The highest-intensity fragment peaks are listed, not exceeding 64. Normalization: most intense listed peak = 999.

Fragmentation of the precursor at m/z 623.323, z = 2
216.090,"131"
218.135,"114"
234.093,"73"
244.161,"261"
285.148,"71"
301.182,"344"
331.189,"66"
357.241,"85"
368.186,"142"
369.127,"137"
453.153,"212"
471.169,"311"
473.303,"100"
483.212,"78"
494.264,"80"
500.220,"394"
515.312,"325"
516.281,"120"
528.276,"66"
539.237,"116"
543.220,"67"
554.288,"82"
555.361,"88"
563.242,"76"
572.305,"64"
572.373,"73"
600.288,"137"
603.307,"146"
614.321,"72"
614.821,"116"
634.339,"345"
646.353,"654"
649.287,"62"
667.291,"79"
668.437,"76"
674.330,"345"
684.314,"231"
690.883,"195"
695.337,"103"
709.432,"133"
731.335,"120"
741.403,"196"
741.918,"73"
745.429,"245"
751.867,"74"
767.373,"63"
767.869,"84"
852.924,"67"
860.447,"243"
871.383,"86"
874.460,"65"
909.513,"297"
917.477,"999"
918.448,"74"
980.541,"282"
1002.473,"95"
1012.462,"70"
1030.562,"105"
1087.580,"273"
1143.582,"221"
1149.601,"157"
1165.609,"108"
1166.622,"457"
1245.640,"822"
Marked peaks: 244.161 y2 +PK | 357.241 y3 +L | 515.312 y5 +SA | 646.353 y6 +M | 745.429 y7 +V | 860.447 y8 +D | 917.477 y9 +G | 1030.562 y10 +L | 1087.580 y11 +G | 600.288 b7 | 731.335 b8 +M | 1002.473 b11 +SAL | 368.186 b5-H2O | 483.212 b6-H2O | 871.383 b10-H2O | 614.321 precursor-H2O^2 | 614.821 precursor-NH3^2 | 1245.640 precursor
Best hit: TGGLGDVMSALPK
Certainty: 99%
Mods: none
Theoretical neutral mass: 1244.6435 Da
Backbone bonds with an ion: 9 of 12
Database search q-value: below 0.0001
Observed mass: 1244.631 Da

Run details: The sample was digested using trypsin.